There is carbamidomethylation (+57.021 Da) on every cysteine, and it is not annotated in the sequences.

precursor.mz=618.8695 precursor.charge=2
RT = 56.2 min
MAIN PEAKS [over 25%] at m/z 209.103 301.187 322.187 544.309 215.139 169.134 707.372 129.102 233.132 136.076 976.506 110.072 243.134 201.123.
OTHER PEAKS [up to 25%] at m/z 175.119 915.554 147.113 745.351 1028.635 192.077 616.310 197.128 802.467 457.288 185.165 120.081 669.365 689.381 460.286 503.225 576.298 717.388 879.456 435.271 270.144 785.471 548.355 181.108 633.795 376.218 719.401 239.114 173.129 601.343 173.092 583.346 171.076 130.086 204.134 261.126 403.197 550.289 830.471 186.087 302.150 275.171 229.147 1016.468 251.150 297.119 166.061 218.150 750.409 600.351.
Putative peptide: AHLLLISSTPGK [0.99]
Mods: none
Calculated monoisotopic mass: 1235.7238 Da
Precursor error: +0.5 ppm
Bond coverage: 9 of 11
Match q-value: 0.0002
Source protein: Predicted membrane protein, contains two CBS domains (A0A0F7SVG4)
Measured neutral mass: 1235.724 Da
Annotated peaks:
m/z 147.113: y1
m/z 204.134: y2
m/z 301.187: y3
m/z 576.298: y6
m/z 689.381: y7
m/z 802.467: y8
m/z 915.554: y9
m/z 1028.635: y10
m/z 583.346: y11^2
m/z 209.103: b2
m/z 322.187: b3
m/z 435.271: b4
m/z 548.355: b5
m/z 129.102: y1-H2O
m/z 130.086: y1-NH3
m/z 181.108: a2
m/z 110.072: imm. H

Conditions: Material from Phaffia rhodozyma was analysed. Digested with trypsin. The spectra come from Q Exactive HF-X, and fragmentation was by HCD.